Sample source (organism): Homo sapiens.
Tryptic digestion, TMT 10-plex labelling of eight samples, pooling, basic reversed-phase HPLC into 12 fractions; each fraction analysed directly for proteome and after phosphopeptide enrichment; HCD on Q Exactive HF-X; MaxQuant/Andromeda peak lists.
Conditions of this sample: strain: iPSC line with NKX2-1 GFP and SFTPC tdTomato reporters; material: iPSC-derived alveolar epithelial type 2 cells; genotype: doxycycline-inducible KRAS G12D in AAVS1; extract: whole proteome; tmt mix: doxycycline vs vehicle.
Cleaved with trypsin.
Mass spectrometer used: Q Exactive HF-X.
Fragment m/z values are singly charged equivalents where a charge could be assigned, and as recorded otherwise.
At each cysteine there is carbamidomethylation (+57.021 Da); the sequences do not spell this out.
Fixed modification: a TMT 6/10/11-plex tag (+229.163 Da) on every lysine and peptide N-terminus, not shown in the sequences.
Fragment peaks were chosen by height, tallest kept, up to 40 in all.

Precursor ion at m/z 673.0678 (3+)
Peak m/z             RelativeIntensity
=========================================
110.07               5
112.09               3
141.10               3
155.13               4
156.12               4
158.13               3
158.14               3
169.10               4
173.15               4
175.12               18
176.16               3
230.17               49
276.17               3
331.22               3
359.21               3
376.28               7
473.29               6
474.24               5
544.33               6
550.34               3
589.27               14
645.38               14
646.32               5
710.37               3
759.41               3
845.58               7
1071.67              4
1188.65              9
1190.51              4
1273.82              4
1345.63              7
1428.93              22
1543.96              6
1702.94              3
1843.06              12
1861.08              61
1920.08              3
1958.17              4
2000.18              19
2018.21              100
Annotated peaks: 112.09 imm(R-NH3); 175.12 y1+; 230.17 intact tag; 331.22 a1+; 359.21 b1+; 474.24 b2+; 589.27 b3+; 845.58 y5+; 1071.67 y7+; 1428.93 y8+; 1543.96 y9+
Assignment: EDDKPETVIKR
How sure: 99%
Precursor error: -0.4 ppm
Intensity explained: 30%
Backbone bonds with an ion: 6 of 10
Protein: GTP:AMP phosphotransferase AK3, mitochondrial (AK3, Q9UIJ7)
Position in protein: 162-172
Taxon: Homo sapiens
Measured neutral mass: 2016.182 Da